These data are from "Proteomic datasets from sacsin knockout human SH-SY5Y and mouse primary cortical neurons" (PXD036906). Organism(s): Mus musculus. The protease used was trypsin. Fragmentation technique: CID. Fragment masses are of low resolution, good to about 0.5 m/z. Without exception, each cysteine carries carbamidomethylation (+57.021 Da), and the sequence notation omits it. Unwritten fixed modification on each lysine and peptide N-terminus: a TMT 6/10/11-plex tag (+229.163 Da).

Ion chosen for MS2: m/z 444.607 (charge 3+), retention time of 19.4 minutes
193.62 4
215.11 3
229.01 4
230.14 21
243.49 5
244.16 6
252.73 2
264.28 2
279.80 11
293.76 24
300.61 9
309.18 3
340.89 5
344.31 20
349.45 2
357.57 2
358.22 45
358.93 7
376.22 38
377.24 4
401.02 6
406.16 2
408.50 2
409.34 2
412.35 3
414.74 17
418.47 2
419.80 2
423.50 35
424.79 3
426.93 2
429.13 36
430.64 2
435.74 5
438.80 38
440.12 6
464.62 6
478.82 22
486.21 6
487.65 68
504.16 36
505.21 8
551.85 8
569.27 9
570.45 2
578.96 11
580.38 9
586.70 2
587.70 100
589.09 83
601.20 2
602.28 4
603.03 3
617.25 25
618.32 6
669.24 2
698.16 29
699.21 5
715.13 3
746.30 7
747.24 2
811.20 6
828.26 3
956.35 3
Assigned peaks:
ion	m/z
y1	376.22
y2	504.16
y3	617.25
y4	746.30
b3++	293.76
b4++	358.22
b5	828.26
b5++	414.74
b6	956.35
b6++	478.82
b2-NH3	440.12
b3-NH3	569.27
a2	429.13
y1 isotope	377.24
y2 isotope	505.21
b3-NH3 isotope	570.45
y3 isotope	618.32
y4 isotope	747.24
ID: NLEELQK
Confidence in the match: possible, 50%
Observed mass: 1330.799 Da